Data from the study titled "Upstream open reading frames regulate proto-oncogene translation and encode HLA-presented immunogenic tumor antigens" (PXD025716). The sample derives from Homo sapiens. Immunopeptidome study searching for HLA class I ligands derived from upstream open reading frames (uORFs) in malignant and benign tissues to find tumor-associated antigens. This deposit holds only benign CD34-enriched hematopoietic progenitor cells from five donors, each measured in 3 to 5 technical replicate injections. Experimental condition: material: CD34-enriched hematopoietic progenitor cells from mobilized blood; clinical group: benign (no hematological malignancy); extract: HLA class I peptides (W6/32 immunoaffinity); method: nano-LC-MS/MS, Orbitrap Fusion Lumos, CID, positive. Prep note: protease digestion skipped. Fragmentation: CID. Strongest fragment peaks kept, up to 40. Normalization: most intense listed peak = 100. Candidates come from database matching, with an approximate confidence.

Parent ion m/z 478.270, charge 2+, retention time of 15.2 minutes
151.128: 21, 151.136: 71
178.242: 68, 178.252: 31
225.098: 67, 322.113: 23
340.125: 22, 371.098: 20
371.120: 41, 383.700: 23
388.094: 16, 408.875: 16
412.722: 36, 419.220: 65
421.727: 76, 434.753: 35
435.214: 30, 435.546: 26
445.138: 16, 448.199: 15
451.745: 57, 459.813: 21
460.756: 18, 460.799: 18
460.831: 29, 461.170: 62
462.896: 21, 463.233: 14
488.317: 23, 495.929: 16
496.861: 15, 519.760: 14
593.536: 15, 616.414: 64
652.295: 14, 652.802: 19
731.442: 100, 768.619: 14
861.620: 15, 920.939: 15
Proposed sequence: SHDKSLRL
Confidence: firm, 99%
Intensity explained: 29%; Backbone bonds with an ion: 5 of 7; Species: Homo sapiens; Precursor neutral mass: 954.525 Da
Interpreted peaks:
731.442 → y6
225.098 → b2
616.414 → y5
412.722 → b7++
434.753 → y7++
488.317 → y4
322.113 → b3-H2O
340.125 → b3